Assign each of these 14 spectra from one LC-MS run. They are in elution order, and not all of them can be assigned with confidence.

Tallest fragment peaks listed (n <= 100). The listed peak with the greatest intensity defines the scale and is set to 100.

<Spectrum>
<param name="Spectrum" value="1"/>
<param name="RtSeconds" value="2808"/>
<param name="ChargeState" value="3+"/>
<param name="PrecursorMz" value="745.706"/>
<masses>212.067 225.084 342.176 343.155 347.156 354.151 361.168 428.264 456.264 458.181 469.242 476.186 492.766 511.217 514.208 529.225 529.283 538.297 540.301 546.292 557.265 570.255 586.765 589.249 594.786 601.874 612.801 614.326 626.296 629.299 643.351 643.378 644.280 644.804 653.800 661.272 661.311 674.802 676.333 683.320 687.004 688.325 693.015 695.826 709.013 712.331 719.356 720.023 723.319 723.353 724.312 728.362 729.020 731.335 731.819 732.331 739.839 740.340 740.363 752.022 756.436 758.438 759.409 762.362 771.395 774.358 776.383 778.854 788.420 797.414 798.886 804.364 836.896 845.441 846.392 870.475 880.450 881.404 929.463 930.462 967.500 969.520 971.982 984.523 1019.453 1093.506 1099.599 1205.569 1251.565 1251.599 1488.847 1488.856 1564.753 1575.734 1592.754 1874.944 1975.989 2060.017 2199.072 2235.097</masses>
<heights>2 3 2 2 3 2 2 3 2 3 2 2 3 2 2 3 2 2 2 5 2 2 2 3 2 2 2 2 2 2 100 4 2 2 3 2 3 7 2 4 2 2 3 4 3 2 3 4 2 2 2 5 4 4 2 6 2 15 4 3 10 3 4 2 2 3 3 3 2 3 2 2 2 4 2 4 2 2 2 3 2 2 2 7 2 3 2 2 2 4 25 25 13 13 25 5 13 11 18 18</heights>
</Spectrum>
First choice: GTTTDANGKYELNNLPNGSLR
Assignment confidence: 0.99
Modifications: none
Monoisotopic mass: 2234.0927 Da
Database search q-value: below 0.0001
Taxon: Flavobacterium johnsoniae
What each peak is: 546.292 y5 | 643.351 y6 | 756.436 y7 | 870.475 y8 | 984.523 y9 | 492.766 y9^2+ | 759.409 y13^2+ | 880.450 y16^2+ | 1874.944 y17 | 1975.989 y18 | 693.015 y19^3+ | 361.168 b4 | 661.272 b7 | 846.392 b9 | 1251.599 b12 | 626.296 b12^2+ | 683.320 b13^2+ | 740.340 b14^2+ | 1592.754 b15 | 529.283 y5-NH3 | 967.500 y9-NH3 | 540.301 y10-H2O^2+ | 929.463 y17-NH3^2+ | 2060.017 y19-NH3 | 343.155 b4-H2O | 458.181 b5-H2O | 529.225 b6-H2O | 674.802 b13-NH3^2+ | 731.335 b14-H2O^2+ | 731.819 b14-NH3^2+ | 1575.734 b15-NH3 | 836.896 b16-NH3^2+ | 1564.753 a15 | 2235.097 parent | 342.176 internal LNN | 469.242 internal PNGSL

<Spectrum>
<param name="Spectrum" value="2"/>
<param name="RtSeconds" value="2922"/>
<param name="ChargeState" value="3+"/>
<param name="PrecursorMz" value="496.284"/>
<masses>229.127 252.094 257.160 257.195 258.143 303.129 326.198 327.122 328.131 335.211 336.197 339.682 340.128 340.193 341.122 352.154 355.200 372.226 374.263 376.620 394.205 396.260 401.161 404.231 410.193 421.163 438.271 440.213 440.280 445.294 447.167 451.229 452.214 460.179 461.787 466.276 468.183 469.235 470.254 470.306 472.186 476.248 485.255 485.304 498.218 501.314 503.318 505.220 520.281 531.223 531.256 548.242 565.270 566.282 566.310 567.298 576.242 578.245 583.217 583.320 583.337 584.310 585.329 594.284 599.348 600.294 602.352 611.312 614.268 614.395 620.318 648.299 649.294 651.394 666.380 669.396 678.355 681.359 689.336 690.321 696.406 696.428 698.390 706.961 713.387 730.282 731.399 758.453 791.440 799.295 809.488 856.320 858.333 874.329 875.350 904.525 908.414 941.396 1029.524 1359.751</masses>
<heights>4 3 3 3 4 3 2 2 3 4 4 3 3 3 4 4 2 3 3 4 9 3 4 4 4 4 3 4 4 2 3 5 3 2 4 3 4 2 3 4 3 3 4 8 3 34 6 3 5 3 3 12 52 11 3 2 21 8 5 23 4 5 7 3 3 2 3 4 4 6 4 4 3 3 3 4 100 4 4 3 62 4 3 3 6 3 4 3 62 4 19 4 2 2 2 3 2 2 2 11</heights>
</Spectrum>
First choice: KKDPNIILNFER
Assignment confidence: 0.99
Modifications: none
Monoisotopic mass: 1485.8304 Da
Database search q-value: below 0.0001
Taxon: Flavobacterium johnsoniae
What each peak is: 451.229 y3 | 565.270 y4 | 678.355 y5 | 339.682 y5^2+ | 791.440 y6 | 904.525 y7 | 257.195 b2 | 372.226 b3 | 583.320 b5 | 696.406 b6 | 809.488 b7 | 461.787 b8^2+ | 548.242 y4-NH3 | 355.200 b3-NH3 | 340.193 b6-NH3^2+ | 583.337 b10-H2O^2+ | 438.271 internal PNII | 440.213 internal DPNI
Another precursor seems to contribute: SDHQDFSGIGAVVR, charge 3, m/z 496.58; its peaks: 468.183 b4 | 501.314 y5 | 614.395 y6 | 730.282 b6 | 758.453 y8 | 874.329 b8

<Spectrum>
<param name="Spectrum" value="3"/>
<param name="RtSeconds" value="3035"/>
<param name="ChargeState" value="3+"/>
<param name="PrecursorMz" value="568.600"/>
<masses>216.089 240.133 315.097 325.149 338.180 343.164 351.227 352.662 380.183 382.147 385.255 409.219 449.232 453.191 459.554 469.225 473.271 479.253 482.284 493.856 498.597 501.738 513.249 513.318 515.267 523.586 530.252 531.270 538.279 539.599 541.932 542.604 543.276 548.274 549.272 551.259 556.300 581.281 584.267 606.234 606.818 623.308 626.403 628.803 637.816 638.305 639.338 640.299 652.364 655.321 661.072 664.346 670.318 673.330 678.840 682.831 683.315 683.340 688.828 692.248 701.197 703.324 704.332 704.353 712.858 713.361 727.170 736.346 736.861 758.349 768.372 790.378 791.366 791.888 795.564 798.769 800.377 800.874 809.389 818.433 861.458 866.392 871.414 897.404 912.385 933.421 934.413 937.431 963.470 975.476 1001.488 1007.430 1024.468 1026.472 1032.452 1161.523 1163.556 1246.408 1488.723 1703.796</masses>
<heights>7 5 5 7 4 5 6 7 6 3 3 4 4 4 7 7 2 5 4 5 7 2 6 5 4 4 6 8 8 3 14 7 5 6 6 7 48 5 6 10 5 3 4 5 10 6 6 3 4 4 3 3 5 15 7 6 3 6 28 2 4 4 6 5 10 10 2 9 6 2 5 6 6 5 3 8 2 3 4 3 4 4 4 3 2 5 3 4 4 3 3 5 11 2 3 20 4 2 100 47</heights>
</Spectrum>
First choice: SQDVLHSAYM[Oxidation]PHFR
Assignment confidence: 0.99
Modifications: oxidation on M10
Monoisotopic mass: 1702.7886 Da
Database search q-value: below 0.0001
What each peak is: 556.300 y4 | 703.324 y5 | 866.392 y6 | 937.431 y7 | 469.225 y7^2+ | 1024.468 y8 | 1161.523 y9 | 637.816 y10^2+ | 1488.723 y12 | 543.276 b5 | 1001.488 b9 | 639.338 y5-CH4SO | 1007.430 y8-NH3 | 628.803 y10-H2O^2+ | 678.840 y11-NH3^2+ | 736.346 y12-NH3^2+ | 800.377 y13-NH3^2+ | 1703.796 parent | 338.180 internal LHS | 343.164 internal QDV | 382.147 internal AYM[Oxidation] | 409.219 internal LHSA | 800.874 y13-NH3^2+ 13C

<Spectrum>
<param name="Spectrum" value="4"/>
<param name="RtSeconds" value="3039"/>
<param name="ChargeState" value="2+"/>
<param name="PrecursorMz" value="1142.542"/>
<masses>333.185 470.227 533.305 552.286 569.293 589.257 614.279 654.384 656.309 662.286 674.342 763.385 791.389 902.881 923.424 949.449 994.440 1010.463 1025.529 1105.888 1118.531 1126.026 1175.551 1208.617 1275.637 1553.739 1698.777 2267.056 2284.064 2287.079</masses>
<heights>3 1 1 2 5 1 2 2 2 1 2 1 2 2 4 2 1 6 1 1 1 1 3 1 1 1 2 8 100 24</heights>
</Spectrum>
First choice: TADVTVSGSGNSVVSC[Carbamidomethyl]ETSLTGR
Assignment confidence: 0.90
Modifications: carbamidomethylation on C16
Monoisotopic mass: 2283.0649 Da
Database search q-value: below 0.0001
Taxon: Flavobacterium johnsoniae
What each peak is: 333.185 y3 | 533.305 y5 | 763.385 y7 | 923.424 y8 | 1010.463 y9 | 1208.617 y11 | 1553.739 y15 | 949.449 y19^2+ | 674.342 b7 | 1175.551 b13 | 470.227 b5-H2O | 569.293 b6-H2O | 2284.064 parent

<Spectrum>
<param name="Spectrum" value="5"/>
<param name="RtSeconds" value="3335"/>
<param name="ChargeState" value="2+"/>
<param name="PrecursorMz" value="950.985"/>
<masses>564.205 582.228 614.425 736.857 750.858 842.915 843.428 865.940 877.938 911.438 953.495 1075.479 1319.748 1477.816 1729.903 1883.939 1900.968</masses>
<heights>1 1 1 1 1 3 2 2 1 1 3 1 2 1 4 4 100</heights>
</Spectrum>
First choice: NGHDGTWVAHPDLVAIAK
Assignment confidence: 0.90
Modifications: none
Monoisotopic mass: 1899.9591 Da
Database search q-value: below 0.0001
Taxon: Flavobacterium johnsoniae
What each peak is: 614.425 y6 | 1319.748 y12 | 1477.816 y14 | 1729.903 y16 | 582.228 b6 | 1075.479 b10 | 877.938 b17^2+ | 1900.968 parent

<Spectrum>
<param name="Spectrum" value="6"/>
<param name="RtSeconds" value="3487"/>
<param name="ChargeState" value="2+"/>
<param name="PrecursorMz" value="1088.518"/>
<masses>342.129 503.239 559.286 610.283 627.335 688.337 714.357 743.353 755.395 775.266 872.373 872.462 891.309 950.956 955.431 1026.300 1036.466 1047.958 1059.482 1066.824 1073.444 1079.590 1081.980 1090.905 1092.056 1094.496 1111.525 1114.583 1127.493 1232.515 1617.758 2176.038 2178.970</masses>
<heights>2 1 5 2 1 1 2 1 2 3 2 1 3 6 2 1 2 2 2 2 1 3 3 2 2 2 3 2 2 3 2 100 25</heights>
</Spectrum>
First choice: IYHNVSVLEFDNADPGETR
Assignment confidence: 0.60
Competing matches: anything else [0.40]
What each peak is: 559.286 y5 | 627.335 b5 | 714.357 b6 | 1617.758 b14 | 950.956 b17^2+ | 1232.515 y11-H2O | 743.353 b13-NH3^2+ | 2176.038 parent

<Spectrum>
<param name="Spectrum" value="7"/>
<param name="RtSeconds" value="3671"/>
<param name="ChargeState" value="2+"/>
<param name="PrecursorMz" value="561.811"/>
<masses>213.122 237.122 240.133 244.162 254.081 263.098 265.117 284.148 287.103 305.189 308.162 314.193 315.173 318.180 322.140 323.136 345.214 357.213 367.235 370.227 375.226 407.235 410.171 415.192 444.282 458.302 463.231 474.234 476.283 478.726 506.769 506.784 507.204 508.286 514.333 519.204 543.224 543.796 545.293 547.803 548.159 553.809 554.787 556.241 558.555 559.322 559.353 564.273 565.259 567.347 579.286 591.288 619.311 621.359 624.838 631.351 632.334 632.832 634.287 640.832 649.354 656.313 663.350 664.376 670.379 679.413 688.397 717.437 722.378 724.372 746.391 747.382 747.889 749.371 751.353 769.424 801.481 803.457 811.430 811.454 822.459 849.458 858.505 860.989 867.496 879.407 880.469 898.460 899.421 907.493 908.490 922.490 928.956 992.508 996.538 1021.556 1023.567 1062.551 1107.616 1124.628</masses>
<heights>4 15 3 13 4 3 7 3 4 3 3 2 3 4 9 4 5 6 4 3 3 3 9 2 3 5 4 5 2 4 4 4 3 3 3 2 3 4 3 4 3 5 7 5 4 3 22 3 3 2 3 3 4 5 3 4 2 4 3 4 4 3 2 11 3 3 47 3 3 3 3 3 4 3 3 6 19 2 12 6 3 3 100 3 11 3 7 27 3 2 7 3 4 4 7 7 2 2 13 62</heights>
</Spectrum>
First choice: TYGLETIGLR
Assignment confidence: 0.99
Modifications: none
Monoisotopic mass: 1121.6081 Da
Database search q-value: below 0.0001
What each peak is: 458.302 y4 | 559.353 y5 | 688.397 y6 | 801.481 y7 | 858.505 y8 | 1021.556 y9 | 265.117 b2 | 322.140 b3 | 564.273 b5 | 670.379 y6-H2O | 237.122 a2

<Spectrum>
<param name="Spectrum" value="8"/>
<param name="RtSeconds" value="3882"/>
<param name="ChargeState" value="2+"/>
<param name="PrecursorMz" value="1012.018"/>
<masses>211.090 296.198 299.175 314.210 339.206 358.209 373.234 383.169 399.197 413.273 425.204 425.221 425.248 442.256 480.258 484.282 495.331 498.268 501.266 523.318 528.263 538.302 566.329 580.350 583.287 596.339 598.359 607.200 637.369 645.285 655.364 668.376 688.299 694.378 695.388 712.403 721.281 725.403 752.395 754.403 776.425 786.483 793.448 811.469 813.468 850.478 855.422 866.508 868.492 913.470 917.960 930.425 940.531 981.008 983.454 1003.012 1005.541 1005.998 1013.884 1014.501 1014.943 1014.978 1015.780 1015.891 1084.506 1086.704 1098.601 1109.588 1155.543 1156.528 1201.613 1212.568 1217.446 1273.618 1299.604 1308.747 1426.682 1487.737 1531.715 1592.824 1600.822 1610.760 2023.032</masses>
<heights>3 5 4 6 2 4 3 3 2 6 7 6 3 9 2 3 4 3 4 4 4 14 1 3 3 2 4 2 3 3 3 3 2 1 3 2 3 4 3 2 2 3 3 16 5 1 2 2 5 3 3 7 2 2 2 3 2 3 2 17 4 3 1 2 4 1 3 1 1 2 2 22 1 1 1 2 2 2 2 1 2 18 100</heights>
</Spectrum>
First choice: VTIVGAGNVGATC[Carbamidomethyl]ADVISYR
Assignment confidence: 0.99
Modifications: carbamidomethylation on C13
Monoisotopic mass: 2022.0204 Da
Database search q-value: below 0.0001
Taxon: Flavobacterium johnsoniae
What each peak is: 425.221 y3 | 538.302 y4 | 637.369 y5 | 752.395 y6 | 983.454 y8 | 1084.506 y9 | 1155.543 y10 | 1212.568 y11 | 1610.760 y16 | 855.422 y17^2+ | 314.210 b3 | 413.273 b4 | 598.359 b7 | 712.403 b8 | 811.469 b9 | 868.492 b10 | 296.198 b3-H2O | 523.318 b6-H2O | 580.350 b7-H2O | 694.378 b8-H2O | 793.448 b9-H2O | 850.478 b10-H2O | 1003.012 parent-H2O^2+ | 2023.032 parent

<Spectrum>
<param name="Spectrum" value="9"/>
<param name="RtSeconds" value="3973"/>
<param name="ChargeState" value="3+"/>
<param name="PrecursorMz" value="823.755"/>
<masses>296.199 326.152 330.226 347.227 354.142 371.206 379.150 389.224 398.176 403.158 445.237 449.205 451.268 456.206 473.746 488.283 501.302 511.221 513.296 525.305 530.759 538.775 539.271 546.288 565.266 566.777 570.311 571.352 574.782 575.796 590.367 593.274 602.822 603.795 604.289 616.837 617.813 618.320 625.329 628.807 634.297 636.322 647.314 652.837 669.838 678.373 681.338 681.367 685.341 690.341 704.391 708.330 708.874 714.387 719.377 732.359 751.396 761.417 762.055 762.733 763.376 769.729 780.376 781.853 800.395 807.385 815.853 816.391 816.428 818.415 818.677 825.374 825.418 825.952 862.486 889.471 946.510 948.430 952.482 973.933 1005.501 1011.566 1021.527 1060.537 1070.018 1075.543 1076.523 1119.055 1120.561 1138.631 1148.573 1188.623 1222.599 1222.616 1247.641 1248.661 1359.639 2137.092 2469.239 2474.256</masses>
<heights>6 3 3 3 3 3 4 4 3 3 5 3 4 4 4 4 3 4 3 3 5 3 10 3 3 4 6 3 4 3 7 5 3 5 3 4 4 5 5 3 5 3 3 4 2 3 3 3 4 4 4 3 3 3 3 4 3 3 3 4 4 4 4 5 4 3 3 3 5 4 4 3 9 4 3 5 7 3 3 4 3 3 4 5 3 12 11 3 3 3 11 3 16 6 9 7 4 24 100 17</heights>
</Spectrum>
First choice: ANFPYKEINAVFEGNADNKLSK
Assignment confidence: 0.90
Modifications: none
Monoisotopic mass: 2468.2336 Da
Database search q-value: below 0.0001
Taxon: Flavobacterium johnsoniae
What each peak is: 347.227 y3 | 704.391 y6 | 889.471 y8 | 445.237 y8^2+ | 946.510 y9 | 473.746 y9^2+ | 1075.543 y10 | 1222.599 y11 | 2137.092 y19 | 762.055 y20^3+ | 593.274 b5 | 539.271 b9^2+ | 1148.573 b10 | 574.782 b10^2+ | 1247.641 b11 | 571.352 y5-H2O | 652.837 y12-NH3^2+ | 1060.537 y19-NH3^2+ | 530.759 b9-NH3^2+ | 2469.239 parent

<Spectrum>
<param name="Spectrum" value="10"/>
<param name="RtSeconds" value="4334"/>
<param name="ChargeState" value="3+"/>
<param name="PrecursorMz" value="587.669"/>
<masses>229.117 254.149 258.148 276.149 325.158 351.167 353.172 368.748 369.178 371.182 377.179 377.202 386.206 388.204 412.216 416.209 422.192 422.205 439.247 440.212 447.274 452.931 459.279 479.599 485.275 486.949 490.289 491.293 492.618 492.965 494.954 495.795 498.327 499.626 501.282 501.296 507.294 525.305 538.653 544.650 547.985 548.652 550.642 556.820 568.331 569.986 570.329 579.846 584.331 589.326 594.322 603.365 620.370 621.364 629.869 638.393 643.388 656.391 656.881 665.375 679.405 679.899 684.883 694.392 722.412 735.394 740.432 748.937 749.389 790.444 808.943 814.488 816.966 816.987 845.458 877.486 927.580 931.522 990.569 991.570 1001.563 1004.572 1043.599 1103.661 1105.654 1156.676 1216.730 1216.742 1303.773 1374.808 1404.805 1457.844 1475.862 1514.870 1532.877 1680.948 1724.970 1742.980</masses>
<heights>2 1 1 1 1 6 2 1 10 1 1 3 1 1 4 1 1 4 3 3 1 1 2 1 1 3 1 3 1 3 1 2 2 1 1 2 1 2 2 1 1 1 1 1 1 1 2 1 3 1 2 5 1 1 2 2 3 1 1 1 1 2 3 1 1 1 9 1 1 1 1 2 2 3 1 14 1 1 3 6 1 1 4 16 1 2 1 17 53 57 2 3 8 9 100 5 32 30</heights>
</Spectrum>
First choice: EVGTASLLLHHLLTEK
Assignment confidence: 0.99
Modifications: none
Monoisotopic mass: 1759.9832 Da
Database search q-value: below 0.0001
Taxon: Flavobacterium johnsoniae
What each peak is: 377.202 y3 | 490.289 y4 | 603.365 y5 | 740.432 y6 | 877.486 y7 | 439.247 y7^2+ | 990.569 y8 | 495.795 y8^2+ | 1103.661 y9 | 1216.742 y10 | 1303.773 y11 | 1374.808 y12 | 1475.862 y13 | 1532.877 y14 | 544.650 y15^3+ | 229.117 b2 | 722.412 y6-H2O | 643.388 y11-H2O^2+ | 679.405 y12-NH3^2+ | 1457.844 y13-H2O | 1514.870 y14-H2O | 369.178 b4-H2O | 440.212 b5-H2O | 258.148 a3 | 501.296 internal LLHH

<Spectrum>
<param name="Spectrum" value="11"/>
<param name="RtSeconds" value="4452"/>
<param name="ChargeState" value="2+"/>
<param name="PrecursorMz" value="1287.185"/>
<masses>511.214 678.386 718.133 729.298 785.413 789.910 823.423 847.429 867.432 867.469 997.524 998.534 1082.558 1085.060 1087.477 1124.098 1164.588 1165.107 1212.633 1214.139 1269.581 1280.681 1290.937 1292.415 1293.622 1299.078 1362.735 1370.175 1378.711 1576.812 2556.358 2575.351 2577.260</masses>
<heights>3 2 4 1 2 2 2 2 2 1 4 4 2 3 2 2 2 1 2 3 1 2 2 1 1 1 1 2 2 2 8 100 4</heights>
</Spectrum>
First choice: LVDEGTGIVLNTHNIPYGSSIFVK
Assignment confidence: 0.60
Competing matches: anything else [0.40]
What each peak is: 997.524 y9 | 1212.633 b12 | 1576.812 b15 | 1164.588 b22^2+ | 1214.139 b23^2+ | 1082.558 b21-NH3^2+ | 998.534 y9 13C

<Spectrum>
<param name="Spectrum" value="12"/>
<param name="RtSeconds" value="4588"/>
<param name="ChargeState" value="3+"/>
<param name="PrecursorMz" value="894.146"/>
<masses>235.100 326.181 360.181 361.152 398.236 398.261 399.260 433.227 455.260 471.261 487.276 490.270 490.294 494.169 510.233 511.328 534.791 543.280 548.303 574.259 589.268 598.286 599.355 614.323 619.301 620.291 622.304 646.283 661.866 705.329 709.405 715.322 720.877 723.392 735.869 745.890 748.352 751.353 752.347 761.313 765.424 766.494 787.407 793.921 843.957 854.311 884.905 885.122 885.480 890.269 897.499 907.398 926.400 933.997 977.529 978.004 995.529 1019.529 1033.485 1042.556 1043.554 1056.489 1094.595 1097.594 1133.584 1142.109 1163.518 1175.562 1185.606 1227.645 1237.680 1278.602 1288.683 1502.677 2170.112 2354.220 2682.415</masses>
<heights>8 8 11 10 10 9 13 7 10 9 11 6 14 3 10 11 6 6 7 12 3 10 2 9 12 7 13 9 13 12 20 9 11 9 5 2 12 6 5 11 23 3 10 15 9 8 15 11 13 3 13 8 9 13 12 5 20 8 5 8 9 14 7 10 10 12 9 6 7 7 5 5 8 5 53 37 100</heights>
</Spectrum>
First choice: INVALSESTSKLDEVVVMGFASQKK
Assignment confidence: 0.90
Modifications: none
Monoisotopic mass: 2679.4153 Da
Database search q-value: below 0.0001
Taxon: Flavobacterium johnsoniae
What each peak is: 490.294 y4 | 765.424 y7 | 995.529 y9 | 1094.595 y10 | 661.866 y12^2+ | 933.997 y17^2+ | 977.529 y18^2+ | 2170.112 y20 | 1142.109 y21^2+ | 2354.220 y22 | 398.236 b4 | 511.328 b5 | 793.921 b15^2+ | 1133.584 y21-NH3^2+ | 735.869 b14-NH3^2+ | 978.004 b19-H2O^2+

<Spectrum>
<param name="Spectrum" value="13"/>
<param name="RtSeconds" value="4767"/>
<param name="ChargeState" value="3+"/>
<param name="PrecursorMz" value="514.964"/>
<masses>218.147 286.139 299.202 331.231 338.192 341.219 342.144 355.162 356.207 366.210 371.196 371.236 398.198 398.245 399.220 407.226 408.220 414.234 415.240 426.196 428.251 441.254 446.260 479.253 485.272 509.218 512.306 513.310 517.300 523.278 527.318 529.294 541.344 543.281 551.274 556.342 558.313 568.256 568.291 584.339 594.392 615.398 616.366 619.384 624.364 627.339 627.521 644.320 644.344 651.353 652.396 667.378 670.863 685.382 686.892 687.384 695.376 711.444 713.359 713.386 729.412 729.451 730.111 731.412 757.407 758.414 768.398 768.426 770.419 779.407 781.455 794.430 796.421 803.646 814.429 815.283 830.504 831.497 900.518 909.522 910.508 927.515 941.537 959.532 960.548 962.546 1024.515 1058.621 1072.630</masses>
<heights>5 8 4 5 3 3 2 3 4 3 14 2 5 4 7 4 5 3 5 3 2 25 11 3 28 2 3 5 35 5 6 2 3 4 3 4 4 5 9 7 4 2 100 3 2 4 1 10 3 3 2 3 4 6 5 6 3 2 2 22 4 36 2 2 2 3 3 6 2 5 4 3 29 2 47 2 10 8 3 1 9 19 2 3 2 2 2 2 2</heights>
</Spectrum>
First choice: GIDKAVETIVADLAK
Assignment confidence: 0.99
Modifications: none
Monoisotopic mass: 1541.8665 Da
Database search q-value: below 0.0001
Taxon: Flavobacterium johnsoniae
What each peak is: 218.147 y2 | 331.231 y3 | 446.260 y4 | 517.300 y5 | 616.366 y6 | 729.451 y7 | 830.504 y8 | 959.532 y9 | 1058.621 y10 | 686.892 y13^2+ | 286.139 b3 | 414.234 b4 | 485.272 b5 | 584.339 b6 | 713.386 b7 | 814.429 b8 | 927.515 b9 | 428.251 y4-H2O | 711.444 y7-H2O | 941.537 y9-H2O | 695.376 b7-H2O | 796.421 b8-H2O | 556.342 a6

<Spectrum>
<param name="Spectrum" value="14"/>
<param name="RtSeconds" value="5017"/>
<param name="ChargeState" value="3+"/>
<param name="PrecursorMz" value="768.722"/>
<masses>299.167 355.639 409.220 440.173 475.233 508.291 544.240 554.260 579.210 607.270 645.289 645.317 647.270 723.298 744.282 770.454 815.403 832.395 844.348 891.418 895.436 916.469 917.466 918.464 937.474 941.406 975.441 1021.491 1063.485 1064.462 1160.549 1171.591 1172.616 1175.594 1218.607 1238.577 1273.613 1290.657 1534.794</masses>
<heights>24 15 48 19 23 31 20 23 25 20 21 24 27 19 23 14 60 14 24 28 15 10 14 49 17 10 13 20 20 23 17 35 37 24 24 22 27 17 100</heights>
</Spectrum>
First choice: NINDSAYLGDLLVTGYSVFSR
Assignment confidence: 0.90
Modifications: none
Monoisotopic mass: 2303.1434 Da
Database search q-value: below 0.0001
What each peak is: 409.220 y3 | 508.291 y4 | 815.403 y7 | 916.469 y8 | 544.240 b5 | 891.418 b8 | 1063.485 b10 | 440.173 b4-NH3

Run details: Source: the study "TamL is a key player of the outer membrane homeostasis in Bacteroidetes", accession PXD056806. Sample source (organism): Flavobacterium johnsoniae. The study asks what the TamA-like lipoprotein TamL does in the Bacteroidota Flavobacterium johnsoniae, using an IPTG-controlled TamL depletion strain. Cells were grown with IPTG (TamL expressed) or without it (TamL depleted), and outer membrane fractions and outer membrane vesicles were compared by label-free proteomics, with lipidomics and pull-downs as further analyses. Sample conditions: medium: CYE medium. The proteins underwent trypsin digestion. Recorded on timsTOF Pro.